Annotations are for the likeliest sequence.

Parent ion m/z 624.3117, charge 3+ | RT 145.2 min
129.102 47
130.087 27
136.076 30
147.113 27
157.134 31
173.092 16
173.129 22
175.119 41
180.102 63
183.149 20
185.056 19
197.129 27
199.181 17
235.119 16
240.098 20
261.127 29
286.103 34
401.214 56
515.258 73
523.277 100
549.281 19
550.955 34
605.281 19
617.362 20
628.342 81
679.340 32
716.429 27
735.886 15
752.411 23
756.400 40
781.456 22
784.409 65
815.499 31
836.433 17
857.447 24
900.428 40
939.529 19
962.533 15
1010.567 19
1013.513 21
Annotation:
y1: 147.113
y7: 781.456
y9: 939.529
y10: 1010.567
y13^2: 679.340
y14^2: 735.886
y15^2: 784.409
y15^3: 523.277
y1-18: 129.102
y1-17: 130.087
y15-64^2: 752.411
b2-18: 185.056
b3-18: 286.103
Sequence: DSTPLM[Oxidation]EAASAGHLDIVK
Conf.: fairly confident
PTMs: oxidation on M6
Chemical formula: C79H131N21O29S
Calculated monoisotopic mass: 1869.9142 Da
Mass error: -0.5 ppm
Matched intensity: 34%
Backbone bonds with an ion: 7 of 17
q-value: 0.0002
Observed mass: 1869.913 Da
Order not shown by the fragments: D1-T3, M6-A8, S10-A11, G12-V17

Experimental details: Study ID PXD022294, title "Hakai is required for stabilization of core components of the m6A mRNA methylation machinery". The sample derives from Drosophila melanogaster. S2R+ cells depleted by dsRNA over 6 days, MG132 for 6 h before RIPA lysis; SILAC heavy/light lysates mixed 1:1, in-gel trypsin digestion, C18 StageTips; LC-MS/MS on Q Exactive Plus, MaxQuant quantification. Sample conditions: strain: S2R+; material: cells; genotype: control knockdown (lacZ dsRNA). The peptides result from digestion with trypsin. The mass spectrometer used was Q Exactive Plus, with HCD as the fragmentation method.